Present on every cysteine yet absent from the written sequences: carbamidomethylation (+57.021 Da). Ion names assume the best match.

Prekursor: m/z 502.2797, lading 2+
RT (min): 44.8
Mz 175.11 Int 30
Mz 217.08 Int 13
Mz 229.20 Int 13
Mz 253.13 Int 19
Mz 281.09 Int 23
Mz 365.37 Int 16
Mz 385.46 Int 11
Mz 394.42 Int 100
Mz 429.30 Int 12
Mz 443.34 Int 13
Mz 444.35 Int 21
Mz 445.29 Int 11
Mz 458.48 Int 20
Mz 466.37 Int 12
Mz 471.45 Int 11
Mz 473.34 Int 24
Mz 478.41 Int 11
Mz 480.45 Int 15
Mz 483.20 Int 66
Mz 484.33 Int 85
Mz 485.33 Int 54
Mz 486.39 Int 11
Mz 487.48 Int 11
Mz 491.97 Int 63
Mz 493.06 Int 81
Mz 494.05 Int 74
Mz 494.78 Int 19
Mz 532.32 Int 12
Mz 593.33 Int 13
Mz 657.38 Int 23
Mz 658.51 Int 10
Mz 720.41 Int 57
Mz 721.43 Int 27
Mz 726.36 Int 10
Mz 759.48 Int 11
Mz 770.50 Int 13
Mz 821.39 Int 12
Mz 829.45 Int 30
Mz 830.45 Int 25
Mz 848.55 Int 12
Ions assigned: y(1) (175.11), b(5) (471.45), b(8) (829.45), p-H2O++ (493.06)
Rank 1: GVSVKEQTR 50% / NNSRMILR 5%
Neutral mass: 1002.545 Da

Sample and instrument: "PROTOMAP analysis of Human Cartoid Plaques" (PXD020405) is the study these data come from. Biological source: Homo sapiens. Sample details: material: carotid atherosclerotic plaque tissue; clinical group: carotid atherosclerosis; method: SDS-PAGE in-gel tryptic digest, label-free LC-MS/MS; fraction: gel band 4. Proteins were proteolysed with trypsin. MS/MS fragmentation: CID. Fragments were measured at unit resolution, so match them within 0.5 m/z.